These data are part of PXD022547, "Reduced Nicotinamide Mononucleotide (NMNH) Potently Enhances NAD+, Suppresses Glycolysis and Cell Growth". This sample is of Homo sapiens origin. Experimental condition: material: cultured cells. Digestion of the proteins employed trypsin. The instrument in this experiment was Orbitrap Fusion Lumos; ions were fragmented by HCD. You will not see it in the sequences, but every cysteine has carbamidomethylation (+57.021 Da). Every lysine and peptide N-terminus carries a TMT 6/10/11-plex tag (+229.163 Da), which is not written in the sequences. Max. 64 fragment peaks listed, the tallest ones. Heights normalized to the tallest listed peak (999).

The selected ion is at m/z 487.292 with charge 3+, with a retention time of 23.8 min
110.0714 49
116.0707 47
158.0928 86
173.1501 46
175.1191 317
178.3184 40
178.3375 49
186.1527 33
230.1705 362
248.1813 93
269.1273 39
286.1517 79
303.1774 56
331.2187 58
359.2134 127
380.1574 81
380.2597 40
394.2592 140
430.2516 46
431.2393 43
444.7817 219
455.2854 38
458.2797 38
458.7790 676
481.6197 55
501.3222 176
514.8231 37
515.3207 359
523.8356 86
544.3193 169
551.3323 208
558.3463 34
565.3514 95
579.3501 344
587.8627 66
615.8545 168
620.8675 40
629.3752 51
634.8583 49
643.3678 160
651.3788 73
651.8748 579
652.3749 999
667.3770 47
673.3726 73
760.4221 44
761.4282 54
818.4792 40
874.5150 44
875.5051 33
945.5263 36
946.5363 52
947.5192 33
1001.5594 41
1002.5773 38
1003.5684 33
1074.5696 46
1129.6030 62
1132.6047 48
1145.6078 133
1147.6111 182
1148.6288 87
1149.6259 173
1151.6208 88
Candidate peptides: {"EAKELQQR": "very high"}
Calculated mass: 1458.8560 Da
Precursor neutral mass: 1458.854 Da
Explained peaks:
158.0928,y1-17
175.1191,y1
230.1705,tag ion
286.1517,y2-17
303.1774,y2
331.2187,a1
359.2134,b1
394.2592,b3^2
430.2516,b2
431.2393,y3
458.7790,b4^2
481.6197,p-17^3
515.3207,b5^2
544.3193,y4
551.3323,y7^2
558.3463,internal AKE
579.3501,b6^2